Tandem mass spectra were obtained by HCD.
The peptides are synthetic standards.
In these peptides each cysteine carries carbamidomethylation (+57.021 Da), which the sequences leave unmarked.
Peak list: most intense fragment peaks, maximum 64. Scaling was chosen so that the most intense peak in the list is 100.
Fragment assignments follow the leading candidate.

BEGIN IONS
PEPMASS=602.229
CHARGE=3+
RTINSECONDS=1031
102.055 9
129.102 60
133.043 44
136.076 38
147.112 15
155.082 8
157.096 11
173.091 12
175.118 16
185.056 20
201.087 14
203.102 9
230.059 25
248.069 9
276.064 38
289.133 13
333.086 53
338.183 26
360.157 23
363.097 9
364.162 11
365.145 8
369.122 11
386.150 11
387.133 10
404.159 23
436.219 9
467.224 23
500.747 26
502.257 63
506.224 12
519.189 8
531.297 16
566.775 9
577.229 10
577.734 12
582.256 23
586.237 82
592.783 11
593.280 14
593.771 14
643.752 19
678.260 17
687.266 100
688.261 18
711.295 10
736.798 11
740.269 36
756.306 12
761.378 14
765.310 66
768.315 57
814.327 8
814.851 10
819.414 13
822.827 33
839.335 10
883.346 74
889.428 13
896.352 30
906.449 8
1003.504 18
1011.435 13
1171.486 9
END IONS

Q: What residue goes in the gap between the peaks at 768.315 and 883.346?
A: Between the peaks lies a gap of 115.031, matching aspartate (D), for which the residue mass is 115.027.

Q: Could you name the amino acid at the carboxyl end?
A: Arginine (R).

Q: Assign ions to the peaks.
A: y1 +R = 175.118; y2 +Y = 338.183; y3 +E = 467.224; y4 +D = 582.256; y5 +E = 711.295; y6 +G = 768.315; y7 +D = 883.346; y8 +K = 1011.435; y8²⁺ = 506.224; y9²⁺ +C = 586.237; y10²⁺ +D = 643.752; y11²⁺ +S = 687.266; y12²⁺ +V = 736.798; y13²⁺ +G = 765.310; y14²⁺ +D = 822.827; b2 +CD = 276.064; b3 +G = 333.086; b5 +VS = 519.189; y9-H2O²⁺ = 577.229; y11-H2O²⁺ = 678.260; y13-H2O²⁺ = 756.306; a1 = 133.043; a2 = 248.069; internal-GV-CO = 129.102; internal-GV = 157.096; internal-CK = 289.133; internal-SDC = 363.097; internal-DCK = 404.159; imm E = 102.055; imm Y = 136.076; y9-H2O²⁺ M+1 = 577.734

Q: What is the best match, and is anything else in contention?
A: CDGVSDCKDGEDEYR
Estimated confidence: confident, 99%

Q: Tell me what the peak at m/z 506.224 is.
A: m/z: 506.224 | Ion: y8²⁺ | Description: the last 8 residues (KDGEDEYR), charge 2+

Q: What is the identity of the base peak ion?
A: For m/z 687.266, the assignment is y11²⁺: the last 11 residues (SDCKDGEDEYR), charge 2+.